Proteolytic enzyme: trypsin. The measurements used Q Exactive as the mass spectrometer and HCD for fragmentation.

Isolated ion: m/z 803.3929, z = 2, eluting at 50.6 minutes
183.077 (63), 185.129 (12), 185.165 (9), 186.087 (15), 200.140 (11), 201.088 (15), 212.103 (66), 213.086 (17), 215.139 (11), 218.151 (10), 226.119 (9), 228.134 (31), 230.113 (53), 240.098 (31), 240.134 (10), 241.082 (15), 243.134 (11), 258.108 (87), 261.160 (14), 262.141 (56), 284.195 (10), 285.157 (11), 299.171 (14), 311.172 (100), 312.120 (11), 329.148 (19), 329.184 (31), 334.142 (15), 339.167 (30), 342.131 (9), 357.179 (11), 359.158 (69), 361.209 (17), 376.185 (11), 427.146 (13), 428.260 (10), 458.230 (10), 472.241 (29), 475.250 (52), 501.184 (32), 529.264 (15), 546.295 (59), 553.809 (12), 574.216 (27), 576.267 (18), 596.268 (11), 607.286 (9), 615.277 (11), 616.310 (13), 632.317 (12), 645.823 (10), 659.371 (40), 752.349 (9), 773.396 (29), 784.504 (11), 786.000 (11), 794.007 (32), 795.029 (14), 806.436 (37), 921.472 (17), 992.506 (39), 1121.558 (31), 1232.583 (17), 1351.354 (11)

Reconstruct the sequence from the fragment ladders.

The neutral mass calculated from the precursor m/z 803.3929 and charge 2+ is 1604.771 Da.

y series, C-terminal end first, starting from the mass of water plus a proton (19.018):
y2 262.141: +243.123 = possibly D + K, or R + S (order not shown)
y3 361.209: +99.068 = V
y4 475.250: +114.041 = N
y5 546.295: +71.045 = A
y6 659.371: +113.076 = L/I
y7 806.436: +147.065 = F
y8 921.472: +115.036 = D
y9 992.506: +71.034 = A
y10 1121.558: +129.052 = E
Taking the last y ion from MH+ leaves 484.22 = an unresolved gap

The b ladder begins at 1.007 (a proton) and is read from the N-terminus:
b2 201.088: +200.081 = possibly A + E (order not shown)
b3 258.108: +57.020 = G
b4 357.179: +99.071 = V

From b 357.179, y 1121.558 and the neutral mass: 128.05 = Q

Combined: {200.081}GVQEADFLANV{243.123}. These steps give only the mass of each gap. Leu and Ile weigh the same, so both are written L.

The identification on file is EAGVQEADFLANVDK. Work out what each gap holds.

The gap of 200.081 is EA, calculated 200.080.
The gap of 243.123 is DK, calculated 243.122.
The peptide's calculated mass is 1604.768 Da.

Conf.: 0.99
Ions assigned:
183.077  b2-H2O
185.129  LA internal
186.087  AN internal
200.140  VQ-CO internal
201.088  b2
228.134  VQ internal
230.113  a3
240.098  b3-H2O
258.108  b3
261.160  FL internal
262.141  y2
285.157  GVQ internal
299.171  LAN internal
329.148  QEA internal
329.184  a4
334.142  ADF internal
339.167  b4-H2O
357.179  b4
361.209  y3
376.185  DFL internal
458.230  y4-NH3
475.250  y4
529.264  y5-NH3
546.295  y5
596.268  b6-H2O
616.310  y11-H2O++
659.371  y6
806.436  y7
921.472  y8
992.506  y9
1121.558  y10
1232.583  y11-NH3